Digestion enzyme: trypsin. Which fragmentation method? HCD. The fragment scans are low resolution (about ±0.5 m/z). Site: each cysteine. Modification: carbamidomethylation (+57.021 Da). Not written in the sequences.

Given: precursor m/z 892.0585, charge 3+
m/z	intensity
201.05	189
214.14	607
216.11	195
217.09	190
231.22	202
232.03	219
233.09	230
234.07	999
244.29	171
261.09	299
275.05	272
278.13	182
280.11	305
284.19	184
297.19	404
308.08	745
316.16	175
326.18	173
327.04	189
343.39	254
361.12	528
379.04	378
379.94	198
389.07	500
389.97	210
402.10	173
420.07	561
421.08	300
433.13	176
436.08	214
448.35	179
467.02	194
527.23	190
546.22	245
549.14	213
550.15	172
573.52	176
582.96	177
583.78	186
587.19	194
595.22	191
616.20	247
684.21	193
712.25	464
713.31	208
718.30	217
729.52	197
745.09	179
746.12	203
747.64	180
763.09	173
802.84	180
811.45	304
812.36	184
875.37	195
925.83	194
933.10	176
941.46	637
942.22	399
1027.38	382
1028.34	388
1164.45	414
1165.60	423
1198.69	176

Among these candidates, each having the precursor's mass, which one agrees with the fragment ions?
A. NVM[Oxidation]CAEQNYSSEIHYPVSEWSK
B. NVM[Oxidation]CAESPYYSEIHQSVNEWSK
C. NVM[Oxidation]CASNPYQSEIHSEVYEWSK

C

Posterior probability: 0.99
What each peak is: 234.07 [y2] | 420.07 [y3] | 549.14 [y4] | 275.05 [y4²⁺] | 712.25 [y5] | 1027.38 [y8] | 1164.45 [y9] | 941.46 [y15²⁺] | 214.14 [b2] | 361.12 [b3] | 216.11 [y2-H2O] | 402.10 [y3-H2O] | 811.45 [y13²⁺ or y6] | 713.31 [y5 13C]